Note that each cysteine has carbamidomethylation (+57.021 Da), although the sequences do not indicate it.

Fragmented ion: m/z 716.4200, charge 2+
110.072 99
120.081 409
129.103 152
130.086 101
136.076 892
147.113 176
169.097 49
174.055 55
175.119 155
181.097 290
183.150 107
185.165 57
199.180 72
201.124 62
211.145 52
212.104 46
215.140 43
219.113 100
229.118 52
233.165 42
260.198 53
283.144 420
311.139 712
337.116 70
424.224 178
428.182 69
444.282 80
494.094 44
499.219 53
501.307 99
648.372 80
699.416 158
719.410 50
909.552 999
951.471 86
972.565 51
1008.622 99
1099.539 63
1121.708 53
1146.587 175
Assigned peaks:
- y1 +R, 175.12
- y7, 699.42
- y9 +PI, 909.55
- y10 +V, 1008.62
- y11 +I, 1121.71
- b2 +FY, 311.14
- b3 +I, 424.22
- a2, 283.14
- int PI-CO, 183.15
- int PI, 211.15
- immonium F, 120.08
- immonium Y, 136.08
Assignment: FYIVPIGPSVIAR [very likely]
Modifications: none | Molecular formula: C70H110N16O16 | Monoisotopic mass: 1430.8286 Da | Error: -2.2 ppm | Matched intensity: 64% | Cleavages seen: 5 of 12 | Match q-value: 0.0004 | Precursor neutral mass: 1430.825 Da | Stretches of unproven order: F1-Y2, P5-I6, G7-A12

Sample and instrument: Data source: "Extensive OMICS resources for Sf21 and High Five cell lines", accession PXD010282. Species in the dataset: Spodoptera frugiperda and Trichoplusia ni. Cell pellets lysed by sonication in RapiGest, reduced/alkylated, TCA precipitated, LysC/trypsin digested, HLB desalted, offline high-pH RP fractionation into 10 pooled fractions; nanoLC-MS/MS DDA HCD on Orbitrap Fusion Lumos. Experimental condition: strain: Sf21; material: cells; extract: tryptic peptides, high pH reversed-phase prefractionated; method: MaxQuant Andromeda peak list, HCD FTMS. Protease for the digest: trypsin. Charge deconvolution was applied to those fragments whose charge was readable.